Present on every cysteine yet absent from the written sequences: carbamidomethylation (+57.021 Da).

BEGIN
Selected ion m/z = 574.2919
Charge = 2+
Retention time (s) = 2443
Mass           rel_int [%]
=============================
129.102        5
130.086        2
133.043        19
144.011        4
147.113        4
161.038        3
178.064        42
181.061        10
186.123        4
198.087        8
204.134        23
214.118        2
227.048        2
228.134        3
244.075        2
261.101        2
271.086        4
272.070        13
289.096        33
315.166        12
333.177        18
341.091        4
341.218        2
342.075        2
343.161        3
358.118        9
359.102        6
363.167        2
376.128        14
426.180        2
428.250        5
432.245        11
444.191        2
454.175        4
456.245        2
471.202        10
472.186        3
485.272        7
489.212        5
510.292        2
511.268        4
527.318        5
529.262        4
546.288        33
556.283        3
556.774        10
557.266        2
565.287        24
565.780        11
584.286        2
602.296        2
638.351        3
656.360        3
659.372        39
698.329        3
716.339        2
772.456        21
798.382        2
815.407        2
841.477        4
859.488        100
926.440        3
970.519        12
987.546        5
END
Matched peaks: 129.102 (y(1)-H2O), 130.086 (y(1)-NH3), 133.043 (a(1)), 147.113 (y(1)), 186.123 (y(2)-H2O), 204.134 (y(2)), 214.118 (internal-NV), 228.134 (internal-IN), 261.101 (a(2)), 271.086 (b(2)-H2O), 272.070 (b(2)-NH3), 289.096 (b(2)), 315.166 (y(3)-H2O), 333.177 (y(3)), 341.218 (internal-LIN), 343.161 (internal-NVE), 358.118 (b(3)-H2O), 359.102 (b(3)-NH3), 376.128 (b(3)), 428.250 (internal-SLIN), 432.245 (y(4)), 456.245 (internal-INVE), 471.202 (b(4)-H2O), 472.186 (b(4)-NH3), 485.272 (y(9)-H2O++), 489.212 (b(4)), 529.262 (y(5)-NH3), 546.288 (y(5)), 565.287 (p-H2O++), 565.780 (p-NH3++), 584.286 (b(5)-H2O), 602.296 (b(5)), 659.372 (y(6)), 698.329 (b(6)-H2O), 716.339 (b(6)), 772.456 (y(7)), 798.382 (b(7)-NH3), 815.407 (b(7)), 841.477 (y(8)-H2O), 859.488 (y(8)), 926.440 (b(8)-H2O), 970.519 (y(9)-NH3), 987.546 (y(9))
Likeliest peptide: CQSLINVEGK
Conf.: very strong
Modifications: only the fixed ones; Bond coverage: 9 of 9; Protein match: Type 1 phosphatidylinositol 4,5-bisphosphate 4-phosphatase (PIP4P1, Q86T03); Observed mass: 1146.569 Da; Cleavage: one end was not made by the enzyme

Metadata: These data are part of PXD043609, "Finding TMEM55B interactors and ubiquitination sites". Source species: Homo sapiens. Recorded for this sample: strain: U2OS; material: cells; genotype: overexpression of TMEM55B-GFP; extract: GFP immunoprecipitation, gel bands. Peptides were produced with trypsin as the protease. Measured on Orbitrap Fusion Lumos (HCD).